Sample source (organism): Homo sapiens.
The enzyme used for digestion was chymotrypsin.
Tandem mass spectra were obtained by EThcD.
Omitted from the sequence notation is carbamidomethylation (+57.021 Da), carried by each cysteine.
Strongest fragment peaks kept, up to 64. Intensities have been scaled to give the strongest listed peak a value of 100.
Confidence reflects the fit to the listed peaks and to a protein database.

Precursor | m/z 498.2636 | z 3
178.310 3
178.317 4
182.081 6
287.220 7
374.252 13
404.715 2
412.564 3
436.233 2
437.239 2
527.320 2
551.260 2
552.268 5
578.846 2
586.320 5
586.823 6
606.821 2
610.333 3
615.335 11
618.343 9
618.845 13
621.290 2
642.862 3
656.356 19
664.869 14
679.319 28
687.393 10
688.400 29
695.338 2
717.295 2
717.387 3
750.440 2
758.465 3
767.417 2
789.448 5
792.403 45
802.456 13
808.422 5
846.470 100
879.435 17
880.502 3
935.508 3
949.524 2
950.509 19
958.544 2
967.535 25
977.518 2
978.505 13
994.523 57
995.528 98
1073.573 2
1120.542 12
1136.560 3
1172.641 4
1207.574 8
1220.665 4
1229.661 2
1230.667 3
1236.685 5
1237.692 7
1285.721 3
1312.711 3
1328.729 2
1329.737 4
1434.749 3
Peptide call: RISRVEAEDVGVY
Confidence: high
PTMs: none
Calculated monoisotopic mass: 1491.7682 Da
Explained intensity: 18%
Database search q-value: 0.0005
Precursor neutral mass: 1491.769 Da
Order taken from the database: R1-I2, R4-E6, A7-E8
Assigned peaks: 182.081 is y1, 287.220 is c2, 374.252 is c3, 437.239 is y4, 552.268 is y5, 586.823 is c10 2+, 606.821 is b11 2+, 615.335 is c11 2+, 656.356 is b12 2+, 664.869 is c12 2+, 758.465 is c6, 958.544 is c8, 1073.573 is c9, 1120.542 is z10, 1136.560 is y10, 1172.641 is c10, 1207.574 is z11, 1229.661 is c11, 1328.729 is c12